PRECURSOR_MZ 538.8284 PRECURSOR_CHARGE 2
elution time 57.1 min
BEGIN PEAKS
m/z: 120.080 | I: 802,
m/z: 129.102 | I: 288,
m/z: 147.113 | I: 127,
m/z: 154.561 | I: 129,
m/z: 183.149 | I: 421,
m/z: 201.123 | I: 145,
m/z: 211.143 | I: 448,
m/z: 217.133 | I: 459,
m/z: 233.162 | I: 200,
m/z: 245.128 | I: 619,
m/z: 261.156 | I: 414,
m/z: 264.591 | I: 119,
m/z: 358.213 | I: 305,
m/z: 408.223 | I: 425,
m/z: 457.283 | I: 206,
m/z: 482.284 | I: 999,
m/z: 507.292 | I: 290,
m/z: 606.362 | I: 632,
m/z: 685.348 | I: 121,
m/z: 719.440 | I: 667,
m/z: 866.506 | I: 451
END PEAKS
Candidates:
1. LPFIVVFNK [very high, 99%]
Precursor error: -0.7 ppm
Share of listed intensity explained: 91%
Backbone bonds with an ion: 8 of 8
Residues the ladder does not order: none
Fragment matches:
147.113  y1
261.156  y2
408.223  y3
507.292  y4
606.362  y5
719.440  y6
866.506  y7
482.284  y8 2+
211.143  b2
358.213  b3
129.102  y1-H2O
183.149  a2
217.133  int PF-CO
245.128  int PF
457.283  int PFIV
120.080  imm. F

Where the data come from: Sample source (organism): Caenorhabditis elegans. Conditions of this sample: material: embryos; treatment: heat stress (26 °C); extract: GFP-Trap immunoprecipitation. Proteolysis was carried out with trypsin. Which instrument and fragmentation? Orbitrap Exploris 480 and HCD.